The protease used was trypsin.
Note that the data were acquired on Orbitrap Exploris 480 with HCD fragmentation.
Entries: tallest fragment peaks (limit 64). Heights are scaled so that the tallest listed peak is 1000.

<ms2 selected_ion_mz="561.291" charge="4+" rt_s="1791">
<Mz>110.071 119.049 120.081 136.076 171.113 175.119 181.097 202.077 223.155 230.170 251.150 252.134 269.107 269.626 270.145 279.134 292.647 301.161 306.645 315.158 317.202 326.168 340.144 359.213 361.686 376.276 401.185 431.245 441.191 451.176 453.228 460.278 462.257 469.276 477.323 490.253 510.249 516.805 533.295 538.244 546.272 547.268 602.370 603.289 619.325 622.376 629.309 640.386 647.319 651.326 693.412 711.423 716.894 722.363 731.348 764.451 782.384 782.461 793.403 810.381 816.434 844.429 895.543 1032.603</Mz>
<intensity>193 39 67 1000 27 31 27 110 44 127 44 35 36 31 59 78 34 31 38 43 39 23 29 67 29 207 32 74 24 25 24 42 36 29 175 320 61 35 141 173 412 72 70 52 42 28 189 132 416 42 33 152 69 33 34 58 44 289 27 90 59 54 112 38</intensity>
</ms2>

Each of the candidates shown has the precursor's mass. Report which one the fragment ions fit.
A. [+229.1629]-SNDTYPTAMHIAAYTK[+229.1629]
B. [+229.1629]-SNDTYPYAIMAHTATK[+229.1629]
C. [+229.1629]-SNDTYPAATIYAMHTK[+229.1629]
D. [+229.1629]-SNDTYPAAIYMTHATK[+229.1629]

It's A: [+229.1629]-SNDTYPTAMHIAAYTK[+229.1629].

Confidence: 90%
Interpreted peaks: 110.071 is H immonium | 136.076 is Y immonium | 223.155 is internal HI-CO | 230.170 is intact tag | 251.150 is internal HI | 252.134 is internal PTA-H2O | 269.107 is internal MH | 270.145 is internal PTA | 317.202 is b1 | 340.144 is internal AMH | 376.276 is y1 | 401.185 is internal PTAM | 431.245 is b2 | 441.191 is internal TAMH | 453.228 is internal AMHI | 477.323 is y2 | 516.805 is y7^2 | 538.244 is internal PTAMH | 546.272 is b3 | 619.325 is a4 | 622.376 is y3-H2O | 629.309 is b4-H2O | 640.386 is y3 | 647.319 is b4 | 651.326 is internal PTAMHI | 693.412 is y4-H2O | 711.423 is y4 | 716.894 is y11^2 | 764.451 is y5-H2O | 782.384 is a5 | 782.461 is y5 | 810.381 is b5 | 895.543 is y6 | 1032.603 is y7